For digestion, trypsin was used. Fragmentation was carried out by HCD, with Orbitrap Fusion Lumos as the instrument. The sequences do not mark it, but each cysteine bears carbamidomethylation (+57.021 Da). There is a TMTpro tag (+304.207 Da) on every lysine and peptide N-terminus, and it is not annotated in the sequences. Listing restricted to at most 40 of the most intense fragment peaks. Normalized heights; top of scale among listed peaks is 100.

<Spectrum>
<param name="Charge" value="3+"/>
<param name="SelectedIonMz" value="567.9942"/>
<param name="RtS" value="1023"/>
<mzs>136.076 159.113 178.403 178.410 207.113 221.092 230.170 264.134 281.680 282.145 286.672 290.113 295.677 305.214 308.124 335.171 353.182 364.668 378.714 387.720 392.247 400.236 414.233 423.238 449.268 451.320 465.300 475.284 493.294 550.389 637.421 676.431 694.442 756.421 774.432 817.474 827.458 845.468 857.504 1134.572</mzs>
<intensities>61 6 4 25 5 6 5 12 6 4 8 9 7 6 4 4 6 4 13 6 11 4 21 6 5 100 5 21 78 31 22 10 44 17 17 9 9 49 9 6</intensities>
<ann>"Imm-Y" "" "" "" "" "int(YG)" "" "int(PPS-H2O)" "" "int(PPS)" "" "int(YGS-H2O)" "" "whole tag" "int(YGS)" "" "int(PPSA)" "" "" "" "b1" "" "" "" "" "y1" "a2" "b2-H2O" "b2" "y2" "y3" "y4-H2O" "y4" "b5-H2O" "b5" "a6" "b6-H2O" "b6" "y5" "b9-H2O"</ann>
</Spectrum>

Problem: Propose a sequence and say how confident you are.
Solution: STPPSAYGSVK
Match probability: 99%

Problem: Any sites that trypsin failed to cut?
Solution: No site was missed.

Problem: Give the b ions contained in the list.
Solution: b1, b2, b5 and b6.

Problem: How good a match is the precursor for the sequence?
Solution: The calculated m/z is 567.9938, so the error is +0.8 ppm.